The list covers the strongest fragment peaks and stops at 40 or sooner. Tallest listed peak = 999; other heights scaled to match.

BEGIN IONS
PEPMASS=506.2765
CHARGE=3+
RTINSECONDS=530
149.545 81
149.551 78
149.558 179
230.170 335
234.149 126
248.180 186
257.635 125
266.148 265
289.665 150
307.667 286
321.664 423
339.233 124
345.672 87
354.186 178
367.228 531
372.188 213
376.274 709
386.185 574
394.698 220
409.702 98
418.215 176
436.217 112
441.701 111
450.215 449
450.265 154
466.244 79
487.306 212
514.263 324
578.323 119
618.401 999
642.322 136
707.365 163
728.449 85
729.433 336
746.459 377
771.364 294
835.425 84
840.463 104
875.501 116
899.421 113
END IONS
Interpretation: (tmt)-HM(ox)QEQLEK(tmt), probability 99%
Formula: C59[13C]8H111N15[15N]2O20S
Mass error: -2.9 ppm
Bonds covered: 6 of 7
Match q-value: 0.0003
Protein: Eukaryotic translation initiation factor 5B (CTHT_0029840, G0S8G9)
Species: Chaetomium thermophilum
Neutral mass: 1515.808 Da
Order not fixed by the main ion series: L6-E7
Fragment assignments: 230.170: whole tag; 257.635: b2++; 321.664: b3++; 339.233: a1; 367.228: b1; 376.274: y1; 386.185: b4++; 441.701: b5-NH3++; 450.215: b5++; 450.265: b2-CH4SO; 487.306: y2-H2O; 514.263: b2; 578.323: b3-CH4SO; 618.401: y3; 642.322: b3; 707.365: b4-CH4SO; 728.449: y4-H2O; 729.433: y4-NH3; 746.459: y4; 771.364: b4; 835.425: b5-CH4SO; 875.501: y5; 899.421: b5

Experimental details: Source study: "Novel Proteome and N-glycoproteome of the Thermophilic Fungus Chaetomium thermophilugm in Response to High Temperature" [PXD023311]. The sample under study is from Thermochaetoides thermophila. Sample conditions: strain: CGMCC 3.17990; material: mycelium; medium: CCM medium; time: 3 days growth; temperature: 30, 50 and 55 °C mixed in one TMT set; fraction: 6. Enzyme used for proteolysis: trypsin. Setup: Q Exactive Plus, HCD.